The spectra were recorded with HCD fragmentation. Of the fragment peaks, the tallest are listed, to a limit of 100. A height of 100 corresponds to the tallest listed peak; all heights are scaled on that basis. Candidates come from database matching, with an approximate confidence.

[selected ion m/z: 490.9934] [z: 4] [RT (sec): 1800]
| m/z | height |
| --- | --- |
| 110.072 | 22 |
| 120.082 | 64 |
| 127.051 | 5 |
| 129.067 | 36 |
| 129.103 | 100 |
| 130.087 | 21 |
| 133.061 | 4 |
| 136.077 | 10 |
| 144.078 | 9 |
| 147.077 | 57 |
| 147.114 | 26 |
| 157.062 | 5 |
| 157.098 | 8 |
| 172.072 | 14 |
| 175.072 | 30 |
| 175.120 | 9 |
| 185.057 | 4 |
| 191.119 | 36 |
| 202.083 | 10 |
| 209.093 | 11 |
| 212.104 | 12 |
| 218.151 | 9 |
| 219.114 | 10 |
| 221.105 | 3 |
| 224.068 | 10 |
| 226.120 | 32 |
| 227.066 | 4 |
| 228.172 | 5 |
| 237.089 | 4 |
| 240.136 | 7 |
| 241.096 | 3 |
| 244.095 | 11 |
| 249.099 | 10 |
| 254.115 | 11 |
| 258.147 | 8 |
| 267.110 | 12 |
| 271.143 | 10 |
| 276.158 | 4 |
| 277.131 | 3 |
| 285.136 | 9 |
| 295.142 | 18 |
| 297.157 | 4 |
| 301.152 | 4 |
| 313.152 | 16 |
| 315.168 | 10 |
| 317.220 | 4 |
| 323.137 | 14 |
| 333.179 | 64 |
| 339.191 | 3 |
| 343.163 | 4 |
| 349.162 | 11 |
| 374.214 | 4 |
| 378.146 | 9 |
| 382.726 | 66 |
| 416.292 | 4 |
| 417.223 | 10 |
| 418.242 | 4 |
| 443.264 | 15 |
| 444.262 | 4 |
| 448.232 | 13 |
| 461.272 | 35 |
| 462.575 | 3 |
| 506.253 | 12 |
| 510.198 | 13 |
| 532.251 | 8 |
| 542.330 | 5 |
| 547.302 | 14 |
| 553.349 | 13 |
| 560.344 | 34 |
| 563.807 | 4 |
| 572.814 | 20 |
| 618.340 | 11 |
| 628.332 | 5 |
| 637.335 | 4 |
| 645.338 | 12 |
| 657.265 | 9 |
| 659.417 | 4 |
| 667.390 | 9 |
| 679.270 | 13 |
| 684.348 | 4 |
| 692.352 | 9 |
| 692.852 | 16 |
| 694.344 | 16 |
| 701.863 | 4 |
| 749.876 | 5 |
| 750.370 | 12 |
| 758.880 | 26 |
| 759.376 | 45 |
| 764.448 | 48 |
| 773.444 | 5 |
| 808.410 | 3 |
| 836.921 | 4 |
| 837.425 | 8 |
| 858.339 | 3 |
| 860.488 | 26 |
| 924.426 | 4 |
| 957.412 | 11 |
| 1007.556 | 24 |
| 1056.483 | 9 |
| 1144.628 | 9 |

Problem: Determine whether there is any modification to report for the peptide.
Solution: None to report.

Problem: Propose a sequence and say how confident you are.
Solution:
- SSNGVDQEHFSNVVKGEK (prob. 0.99)

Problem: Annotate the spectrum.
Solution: 147.11 = y1 +K, 276.16 = y2 +E, 333.18 = y3 +G, 461.27 = y4 +K, 560.34 = y5 +V, 659.42 = y6 +V, 860.49 = y8 +SN, 1007.56 = y9 +F, 1144.63 = y10 +H, 572.81 = y10++, 637.34 = y11++ +E, 758.88 = y13++ +DQ, 506.25 = y13+++, 808.41 = y14++ +V, 836.92 = y15++ +G, 175.07 = b2 +SS, 129.10 = y1-H2O, 130.09 = y1-NH3, 258.15 = y2-H2O, 315.17 = y3-H2O, 443.26 = y4-H2O, 542.33 = y5-H2O, 563.81 = y10-H2O++, 628.33 = y11-H2O++, 692.35 = y12-H2O++, 692.85 = y12-NH3++, 749.88 = y13-H2O++, 750.37 = y13-NH3++, 157.06 = b2-H2O, 147.08 = a2, 144.08 = int(NG-CO), 157.10 = int(GV), 172.07 = int(NG), 202.08 = int(SN), 228.17 = int(VK), 244.10 = int(DQ), 249.10 = int(EH-H2O), 267.11 = int(EH), 271.14 = int(NGV), 285.14 = int(HF), 301.15 = int(SNV), 343.16 = int(VDQ), 510.20 = int(DQEH), 110.07 = Imm-H, 120.08 = Imm-F, 759.38 = y13++ 13C